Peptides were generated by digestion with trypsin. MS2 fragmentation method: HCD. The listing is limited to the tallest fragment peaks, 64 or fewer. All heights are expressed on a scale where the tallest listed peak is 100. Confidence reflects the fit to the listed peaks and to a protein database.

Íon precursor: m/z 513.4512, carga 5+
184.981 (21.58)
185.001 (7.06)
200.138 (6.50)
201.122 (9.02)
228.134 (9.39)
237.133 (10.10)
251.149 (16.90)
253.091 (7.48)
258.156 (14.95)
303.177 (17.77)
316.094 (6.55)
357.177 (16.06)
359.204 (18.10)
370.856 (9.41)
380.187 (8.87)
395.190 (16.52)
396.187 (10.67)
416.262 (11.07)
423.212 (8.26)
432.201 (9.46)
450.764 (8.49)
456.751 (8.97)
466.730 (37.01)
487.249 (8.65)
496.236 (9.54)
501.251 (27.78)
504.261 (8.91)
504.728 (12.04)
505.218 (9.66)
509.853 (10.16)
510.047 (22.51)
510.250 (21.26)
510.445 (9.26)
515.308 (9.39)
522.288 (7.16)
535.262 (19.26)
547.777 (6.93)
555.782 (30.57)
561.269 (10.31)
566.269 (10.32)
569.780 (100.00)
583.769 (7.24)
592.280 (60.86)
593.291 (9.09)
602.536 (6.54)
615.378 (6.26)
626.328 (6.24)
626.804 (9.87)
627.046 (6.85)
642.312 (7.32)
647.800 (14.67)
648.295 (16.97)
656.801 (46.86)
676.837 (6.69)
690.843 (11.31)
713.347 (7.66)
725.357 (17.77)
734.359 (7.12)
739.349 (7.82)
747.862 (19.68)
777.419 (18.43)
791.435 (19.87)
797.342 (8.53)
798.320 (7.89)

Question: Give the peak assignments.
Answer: b3(2+) = 201.122 | b2-17 = 237.133 | int(HI) = 251.149 | y4(2+) = 258.156 | y9(3+) = 357.177 | y3 = 359.204 | b8(3+) = 380.187 | y11(3+) = 395.190 | y7(2+) = 423.212 | y8(2+) = 466.730 | b7(2+) = 501.251 | precursor-18(5+) = 509.853 | precursor-17(5+) = 510.047 | precursor-17(5+) iso1 = 510.250 | y4 = 515.308 | y9(2+) = 535.262 | b8-17(2+) = 561.269 | b8(2+) = 569.780 | y11-17(2+) = 583.769 | y11(2+) = 592.280 | b9(2+) = 626.328 | y12-18(2+) = 647.800 | y12-17(2+) = 648.295 | y12(2+) = 656.801 | b10(2+) = 690.843 | y13(2+) = 713.347 | b12-17(2+) = 739.349 | b12(2+) = 747.862

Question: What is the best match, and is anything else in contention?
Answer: RPFWREEHIEGGHSNTDRPSR
ID confidence: high

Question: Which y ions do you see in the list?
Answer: y3, y4, y7, y8, y9, y11, y12 and y13.

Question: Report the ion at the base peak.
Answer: m/z 569.780 = b8(2+); the first 8 residues (RPFWREEH), charge 2+.

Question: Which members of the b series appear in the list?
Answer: b3, b7, b8, b9, b10 and b12.

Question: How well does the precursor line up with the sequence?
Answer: Calculated m/z: 513.4518; error: -1.1 ppm.